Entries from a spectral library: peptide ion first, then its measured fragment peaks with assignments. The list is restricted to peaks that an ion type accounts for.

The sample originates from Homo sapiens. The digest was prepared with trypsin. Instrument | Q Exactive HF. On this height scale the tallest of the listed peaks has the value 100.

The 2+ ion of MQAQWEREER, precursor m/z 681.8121
158.093  6.82 (y1-NH3)
175.119  100.00 (y1)
200.103  10.68 (internal QA)
243.080  12.73 (b2-NH3)
260.106  69.87 (b2)
286.151  4.73 (y2-H2O)
304.161  93.54 (y2)
331.142  28.47 (b3)
433.203  15.19 (y3)
459.202  4.35 (b4)
572.281  6.52 (y4-NH3)
589.304  16.86 (y4)
701.320  24.34 (y5-NH3)
887.401  28.91 (y6-NH3)
904.422  4.88 (y6)
1059.464  52.07 (b8)
1086.494  68.44 (y8-NH3)
1188.516  41.10 (b9)
1214.548  4.56 (y9-NH3)
Estimated confidence: 0.99

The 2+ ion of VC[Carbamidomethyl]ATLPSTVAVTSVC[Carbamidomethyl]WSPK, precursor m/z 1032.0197
147.113  4.39 (y1)
159.091  4.12 (Imm-W)
197.128  11.49 (internal TL-H2O)
215.139  9.14 (internal TL)
232.074  4.47 (internal C[Carbamidomethyl]A)
244.165  10.15 (y2)
260.105  29.80 (b2)
315.111  29.47 (internal C[Carbamidomethyl]AT-H2O)
331.142  9.34 (b3)
331.195  3.87 (y3)
333.122  12.58 (internal C[Carbamidomethyl]AT)
414.178  28.78 (b4-H2O)
432.190  11.87 (b4)
446.206  8.87 (internal C[Carbamidomethyl]ATL)
517.278  9.38 (y4)
527.263  10.58 (b5-H2O)
555.312  3.71 (internal PSTVAV)
677.302  17.69 (y5)
863.401  9.66 (y7)
964.455  17.68 (y8)
1063.519  8.25 (y9)
1134.566  20.93 (y10)
1500.724  8.76 (y14-H2O)
1518.759  100.00 (y14)
1631.816  4.92 (y15)
Estimated confidence: 0.99